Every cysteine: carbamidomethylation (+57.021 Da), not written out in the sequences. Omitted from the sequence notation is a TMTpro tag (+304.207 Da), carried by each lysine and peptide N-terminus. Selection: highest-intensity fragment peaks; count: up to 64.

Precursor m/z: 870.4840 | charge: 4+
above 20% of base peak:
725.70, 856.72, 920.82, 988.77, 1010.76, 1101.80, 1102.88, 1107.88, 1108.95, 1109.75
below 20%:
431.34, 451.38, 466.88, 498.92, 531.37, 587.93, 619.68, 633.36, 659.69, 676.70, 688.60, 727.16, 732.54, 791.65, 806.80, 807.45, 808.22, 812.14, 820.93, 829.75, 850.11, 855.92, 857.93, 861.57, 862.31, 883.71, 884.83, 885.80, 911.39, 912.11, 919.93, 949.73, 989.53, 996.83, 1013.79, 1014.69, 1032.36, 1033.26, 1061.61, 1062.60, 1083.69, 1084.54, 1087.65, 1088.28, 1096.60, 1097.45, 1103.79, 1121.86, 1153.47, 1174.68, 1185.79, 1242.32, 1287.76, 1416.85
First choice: AQEVEAELLESHQEETNQLLKK
Match confidence: 0.99
Calculated monoisotopic mass: 3477.9137 Da
Bonds covered: 18 of 21
Protein: Golgin subfamily A member 4 (GOLGA4, Q13439)
Location: 2023-2044
Residues whose order the peaks leave open: A1-E3, Q13-E14
Peaks accounted for: 451.38 -> y1 +K, 883.71 -> y2 +K, 996.83 -> y3 +L, 498.92 -> y3(2+), 619.68 -> y5(2+) +QL, 676.70 -> y6(2+) +N, 727.16 -> y7(2+) +T, 791.65 -> y8(2+) +E, 988.77 -> y11(2+) +HQE, 659.69 -> y11(3+), 1032.36 -> y12(2+) +S, 688.60 -> y12(3+), 1096.60 -> y13(2+) +E, 1153.47 -> y14(2+) +L, 850.11 -> y16(3+) +EL, 633.36 -> b3 +AQE, 732.54 -> b4 +V, 861.57 -> b5 +E, 431.34 -> b5(2+), 1061.61 -> b7 +AE, 1174.68 -> b8 +L, 587.93 -> b8(2+), 1287.76 -> b9 +L, 1416.85 -> b10 +E, 820.93 -> b12(2+) +SH, 1121.86 -> b17(2+), 1185.79 -> b18(2+) +Q, 1242.32 -> b19(2+) +L, 812.14 -> b12-H2O(2+), 949.73 -> b14(2+) or y19(3+), 1062.60 -> b7 isotope

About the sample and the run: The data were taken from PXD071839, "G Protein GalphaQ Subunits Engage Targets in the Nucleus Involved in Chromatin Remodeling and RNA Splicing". Taxon: Homo sapiens. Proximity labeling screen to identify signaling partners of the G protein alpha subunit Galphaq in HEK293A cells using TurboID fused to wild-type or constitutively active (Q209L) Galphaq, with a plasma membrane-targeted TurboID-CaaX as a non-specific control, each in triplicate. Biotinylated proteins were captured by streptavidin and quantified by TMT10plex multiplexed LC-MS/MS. Proteolysis was carried out with trypsin. MS/MS on Orbitrap Fusion, fragmentation by CID. MS2 resolution: low (0.5 m/z tolerance).